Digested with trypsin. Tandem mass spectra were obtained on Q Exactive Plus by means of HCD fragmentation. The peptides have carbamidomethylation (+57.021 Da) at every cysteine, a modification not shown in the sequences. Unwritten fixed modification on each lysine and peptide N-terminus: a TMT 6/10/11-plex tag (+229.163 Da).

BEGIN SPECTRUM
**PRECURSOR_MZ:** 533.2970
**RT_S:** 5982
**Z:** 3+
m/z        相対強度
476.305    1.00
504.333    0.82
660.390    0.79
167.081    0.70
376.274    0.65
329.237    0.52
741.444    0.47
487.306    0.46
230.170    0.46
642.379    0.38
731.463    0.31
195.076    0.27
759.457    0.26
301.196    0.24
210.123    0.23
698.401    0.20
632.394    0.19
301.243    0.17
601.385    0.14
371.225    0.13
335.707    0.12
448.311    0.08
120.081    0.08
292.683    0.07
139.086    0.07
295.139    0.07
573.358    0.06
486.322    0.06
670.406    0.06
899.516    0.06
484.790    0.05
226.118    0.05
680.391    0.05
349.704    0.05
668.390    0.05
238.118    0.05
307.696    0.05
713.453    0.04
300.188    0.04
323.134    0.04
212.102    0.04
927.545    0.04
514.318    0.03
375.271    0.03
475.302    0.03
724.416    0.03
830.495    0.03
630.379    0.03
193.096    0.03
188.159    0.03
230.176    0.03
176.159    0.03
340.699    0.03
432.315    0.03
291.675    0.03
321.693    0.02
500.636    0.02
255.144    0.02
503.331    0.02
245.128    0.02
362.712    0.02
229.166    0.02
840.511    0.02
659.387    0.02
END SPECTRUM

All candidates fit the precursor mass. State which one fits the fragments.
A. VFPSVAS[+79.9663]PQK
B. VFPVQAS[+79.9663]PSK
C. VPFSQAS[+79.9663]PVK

A. Match counts for b and y ions: 10 for A, 4 for B and 4 for C.

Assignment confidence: 99%
Explained peaks: 120.081 -> immonium F, 226.118 -> int. PQ, 230.170 -> cleaved tag, 245.128 -> int. FP, 292.683 -> y3-NH3 2+, 301.196 -> y3 2+, 301.243 -> a1, 329.237 -> b1, 335.707 -> y4-H3PO4 2+, 371.225 -> y5-H3PO4 2+, 376.274 -> y1, 448.311 -> a2, 476.305 -> b2, 486.322 -> y2-H2O, 487.306 -> y2-NH3, 500.636 -> precursor-H3PO4 3+, 504.333 -> y2, 573.358 -> b3, 601.385 -> y3, 632.394 -> a4, 642.379 -> b4-H2O, 660.390 -> b4, 670.406 -> y4-H3PO4, 731.463 -> a5, 741.444 -> b5-H2O, 759.457 -> b5, 830.495 -> b6, 840.511 -> y6-H3PO4, 899.516 -> b7-H3PO4, 927.545 -> y7-H3PO4